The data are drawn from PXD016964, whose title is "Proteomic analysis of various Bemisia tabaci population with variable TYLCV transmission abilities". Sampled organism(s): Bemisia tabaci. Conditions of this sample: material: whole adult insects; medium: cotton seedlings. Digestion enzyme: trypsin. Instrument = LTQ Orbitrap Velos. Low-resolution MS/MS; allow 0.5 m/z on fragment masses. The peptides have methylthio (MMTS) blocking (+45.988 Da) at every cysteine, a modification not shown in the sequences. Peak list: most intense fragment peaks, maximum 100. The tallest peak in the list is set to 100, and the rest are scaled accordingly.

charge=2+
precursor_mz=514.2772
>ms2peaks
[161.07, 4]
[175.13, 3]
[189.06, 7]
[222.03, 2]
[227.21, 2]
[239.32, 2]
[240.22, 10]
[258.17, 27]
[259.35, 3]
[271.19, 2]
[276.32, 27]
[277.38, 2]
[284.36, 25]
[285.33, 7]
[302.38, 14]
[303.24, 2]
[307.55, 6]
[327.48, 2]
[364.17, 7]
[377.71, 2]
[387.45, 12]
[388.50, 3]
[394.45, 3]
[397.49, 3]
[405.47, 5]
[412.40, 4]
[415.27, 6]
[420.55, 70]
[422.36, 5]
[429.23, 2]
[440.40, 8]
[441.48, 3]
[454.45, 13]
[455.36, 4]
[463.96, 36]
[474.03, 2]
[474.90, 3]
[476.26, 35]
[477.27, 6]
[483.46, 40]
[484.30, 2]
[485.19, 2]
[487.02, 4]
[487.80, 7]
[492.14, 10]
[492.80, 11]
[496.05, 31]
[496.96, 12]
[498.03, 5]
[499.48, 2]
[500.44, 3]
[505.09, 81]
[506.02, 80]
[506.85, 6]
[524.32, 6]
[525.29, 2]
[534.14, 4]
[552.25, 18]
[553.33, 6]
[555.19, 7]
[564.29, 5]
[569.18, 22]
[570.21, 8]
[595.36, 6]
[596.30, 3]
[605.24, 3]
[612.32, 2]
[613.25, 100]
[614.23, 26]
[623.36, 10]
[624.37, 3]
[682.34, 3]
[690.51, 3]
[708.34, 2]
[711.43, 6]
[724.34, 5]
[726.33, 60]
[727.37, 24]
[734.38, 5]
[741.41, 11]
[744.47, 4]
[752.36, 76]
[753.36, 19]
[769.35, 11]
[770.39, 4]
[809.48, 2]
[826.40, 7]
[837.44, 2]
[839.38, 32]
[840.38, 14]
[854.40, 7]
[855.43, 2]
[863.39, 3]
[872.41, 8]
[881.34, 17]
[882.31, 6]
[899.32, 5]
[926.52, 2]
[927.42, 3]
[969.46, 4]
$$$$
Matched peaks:
476.26	y4
613.25	y5 +H
726.33	y6 +L
839.38	y7 +L
420.55	y7^2
463.96	y8^2 +S
189.06	b2 +TS
415.27	b4 +LL
552.25	b5 +H
623.36	b6 +A
752.36	b7 +E
881.34	b8 +E
258.17	y2-H2O
708.34	y6-H2O
605.24	b6-H2O
734.38	b7-H2O
863.39	b8-H2O
161.07	a2
524.32	a5
724.34	a7
505.09	p-H2O^2
477.27	y4 isotope
553.33	b5 isotope
614.23	y5 isotope
624.37	b6 isotope
727.37	y6 isotope
753.36	b7 isotope
840.38	y7 isotope
882.31	b8 isotope
Sequences that fit:
* TSLLHAEEK (99%)
PTMs: none; Error: +5.1 ppm; Explained intensity: 56%; Backbone bonds with an ion: 8 of 8; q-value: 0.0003; Species: Bemisia tabaci